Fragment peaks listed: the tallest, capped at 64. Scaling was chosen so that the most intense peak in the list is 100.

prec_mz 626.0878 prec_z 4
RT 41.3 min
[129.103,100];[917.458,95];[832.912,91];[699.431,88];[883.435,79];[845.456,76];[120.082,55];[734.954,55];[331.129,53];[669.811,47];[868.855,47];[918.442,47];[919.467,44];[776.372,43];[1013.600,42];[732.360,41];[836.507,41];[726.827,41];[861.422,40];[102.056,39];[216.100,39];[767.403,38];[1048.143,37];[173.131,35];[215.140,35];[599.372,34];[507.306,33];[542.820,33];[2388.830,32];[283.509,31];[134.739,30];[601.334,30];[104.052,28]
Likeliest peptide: TNDVAGDGTTTATVLAQAIVREGLK
Confidence in the match: 90%
PTMs: none | Formula: C105H181N31O39 | Precursor mass error: +3.5 ppm | Intensity explained: 32% | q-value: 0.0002 | Observed mass: 2500.322 Da | Residues the ladder does not order: T1-N2, V4-T11, T13-V14, Q17-K25
Annotation: 1013.600 y9; 507.306 y9^2; 542.820 y10^2; 599.372 y11^2; 699.431 y13^2; 734.954 y14^2; 216.100 b2; 331.129 b3; 129.103 y1-H2O; 102.056 E immonium

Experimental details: Species sampled: Desulfofundulus sp. TPOSR. The proteins underwent trypsin digestion. Instrument used: Orbitrap Exploris 480. Fragmentation used: HCD.